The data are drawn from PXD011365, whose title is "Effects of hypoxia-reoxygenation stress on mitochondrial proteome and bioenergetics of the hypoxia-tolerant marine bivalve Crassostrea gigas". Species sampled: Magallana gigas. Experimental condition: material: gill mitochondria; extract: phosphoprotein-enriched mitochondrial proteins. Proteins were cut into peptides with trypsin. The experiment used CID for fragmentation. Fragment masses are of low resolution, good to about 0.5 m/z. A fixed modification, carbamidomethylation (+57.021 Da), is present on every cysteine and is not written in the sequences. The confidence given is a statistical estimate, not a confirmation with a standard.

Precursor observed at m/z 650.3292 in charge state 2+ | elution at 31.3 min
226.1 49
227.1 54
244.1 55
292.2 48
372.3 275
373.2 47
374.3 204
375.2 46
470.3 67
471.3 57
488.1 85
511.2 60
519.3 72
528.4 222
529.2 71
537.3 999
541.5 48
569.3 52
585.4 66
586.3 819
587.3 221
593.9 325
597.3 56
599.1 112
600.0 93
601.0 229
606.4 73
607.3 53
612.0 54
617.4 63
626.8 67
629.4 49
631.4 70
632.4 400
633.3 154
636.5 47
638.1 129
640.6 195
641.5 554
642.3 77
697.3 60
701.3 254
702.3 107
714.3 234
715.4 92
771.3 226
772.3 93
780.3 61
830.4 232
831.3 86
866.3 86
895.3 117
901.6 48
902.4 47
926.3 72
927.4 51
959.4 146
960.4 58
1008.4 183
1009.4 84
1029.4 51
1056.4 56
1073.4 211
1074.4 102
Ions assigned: 374.3 (y3 +KAR), 586.3 (y5 +PD), 701.3 (y6 +D), 830.4 (y7 +E), 959.4 (y8 +E), 1073.4 (y9 +N), 537.3 (y9 2+), 593.9 (y10 2+ +L), 227.1 (b2 +LL), 470.3 (b4 +NE), 714.3 (b6 +ED), 926.3 (b8 +PD), 569.3 (y5-NH3), 1056.4 (y9-NH3), 697.3 (b6-NH3), 641.5 (precursor-H2O 2+), 375.2 (y3 M+1), 587.3 (y5 M+1), 702.3 (y6 M+1), 715.4 (b6 M+1), 831.3 (y7 M+1), 927.4 (b8 M+1), 960.4 (y8 M+1), 1074.4 (y9 M+1)
Candidate: LLNEEDPDKAR
Probability: 99%
PTMs: none | Chemical formula: C54H90N16O21 | Monoisotopic mass: 1298.6466 Da | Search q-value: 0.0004 | Measured neutral mass: 1298.644 Da | Residues whose order the peaks leave open: P7-D8, K9-R11